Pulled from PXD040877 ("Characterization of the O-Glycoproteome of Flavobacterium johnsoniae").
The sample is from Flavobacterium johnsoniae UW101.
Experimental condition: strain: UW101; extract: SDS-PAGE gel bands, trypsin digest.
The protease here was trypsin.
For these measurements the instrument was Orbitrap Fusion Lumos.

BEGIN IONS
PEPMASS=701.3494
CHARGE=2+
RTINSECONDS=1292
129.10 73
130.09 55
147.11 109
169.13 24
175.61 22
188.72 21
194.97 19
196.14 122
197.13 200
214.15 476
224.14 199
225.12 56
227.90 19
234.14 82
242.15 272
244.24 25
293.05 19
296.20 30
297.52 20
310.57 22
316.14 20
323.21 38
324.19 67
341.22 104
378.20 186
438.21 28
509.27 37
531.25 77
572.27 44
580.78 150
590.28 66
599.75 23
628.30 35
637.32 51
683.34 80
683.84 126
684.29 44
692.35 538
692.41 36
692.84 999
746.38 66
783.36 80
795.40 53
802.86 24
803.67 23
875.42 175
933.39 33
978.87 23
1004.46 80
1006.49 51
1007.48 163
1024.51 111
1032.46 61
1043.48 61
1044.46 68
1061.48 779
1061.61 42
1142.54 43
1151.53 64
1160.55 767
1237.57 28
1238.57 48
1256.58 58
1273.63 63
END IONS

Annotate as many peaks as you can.
147.11  y1
234.14  y2
378.20  y4
590.28  y6
746.38  y7
875.42  y8
438.21  y8(2+)
1004.46  y9
1061.48  y10
531.25  y10(2+)
1160.55  y11
580.78  y11(2+)
1273.63  y12
637.32  y12(2+)
242.15  b2
341.22  b3
1024.51  b9
628.30  b12(2+)
129.10  y1-H2O
130.09  y1-NH3
572.27  y6-H2O
1043.48  y10-H2O
1044.46  y10-NH3
1142.54  y11-H2O
224.14  b2-H2O
225.12  b2-NH3
323.21  b3-H2O
324.19  b3-NH3
509.27  b5-H2O
795.40  b7-NH3
1006.49  b9-H2O
1007.48  b9-NH3
1151.53  b11-NH3
1238.57  b12-NH3
214.15  a2
692.35  prec-H2O(2+)
692.84  prec-NH3(2+)

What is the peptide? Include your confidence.
QLVGEERPDGSSK
Posterior probability: 99%

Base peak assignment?
You are looking at prec-NH3(2+) at m/z 692.84, which corresponds to the whole peptide after loss of ammonia.